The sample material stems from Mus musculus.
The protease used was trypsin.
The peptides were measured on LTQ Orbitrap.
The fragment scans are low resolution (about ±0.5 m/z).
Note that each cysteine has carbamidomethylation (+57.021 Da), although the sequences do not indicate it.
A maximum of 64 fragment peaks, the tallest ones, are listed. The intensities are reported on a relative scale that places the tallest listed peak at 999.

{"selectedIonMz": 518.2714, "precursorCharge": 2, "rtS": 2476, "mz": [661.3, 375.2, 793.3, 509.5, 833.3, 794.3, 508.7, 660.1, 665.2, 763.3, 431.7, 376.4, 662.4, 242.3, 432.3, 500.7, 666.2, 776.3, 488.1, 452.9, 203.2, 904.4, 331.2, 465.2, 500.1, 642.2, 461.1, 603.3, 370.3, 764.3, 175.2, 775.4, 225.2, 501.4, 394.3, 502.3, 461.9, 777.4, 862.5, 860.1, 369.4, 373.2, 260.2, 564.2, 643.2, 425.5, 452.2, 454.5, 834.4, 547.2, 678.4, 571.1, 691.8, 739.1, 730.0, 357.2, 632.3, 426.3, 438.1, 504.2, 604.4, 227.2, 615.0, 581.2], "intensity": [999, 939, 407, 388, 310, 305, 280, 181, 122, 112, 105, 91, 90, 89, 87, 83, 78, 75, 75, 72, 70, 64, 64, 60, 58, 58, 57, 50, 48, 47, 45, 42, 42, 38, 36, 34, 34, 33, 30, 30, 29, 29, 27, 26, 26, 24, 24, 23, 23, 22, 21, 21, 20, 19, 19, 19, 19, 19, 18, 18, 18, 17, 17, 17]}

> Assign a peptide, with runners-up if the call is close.
1. MAGDPVANVR[Label:13C(6)] - 0.99

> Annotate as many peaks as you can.
465.2  y4
564.2  y5
661.3  y6
331.2  y6^2
776.3  y7
833.3  y8
904.4  y9
375.2  b4
571.1  b6
642.2  b7
547.2  y5-NH3
509.5  parent-H2O^2
376.4  b4 iso1
643.2  b7 iso1
662.4  y6 iso1
777.4  y7 iso1
834.4  y8 iso1

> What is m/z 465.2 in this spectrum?
m/z 465.2 represents y4, namely the last 4 residues (ANVR), charge 1+.

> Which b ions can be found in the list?
b4, b6 and b7.

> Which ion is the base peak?
m/z 661.3 is assigned as y6, that is, the last 6 residues (PVANVR), charge 1+.

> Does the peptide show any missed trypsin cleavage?
Missed sites: 0.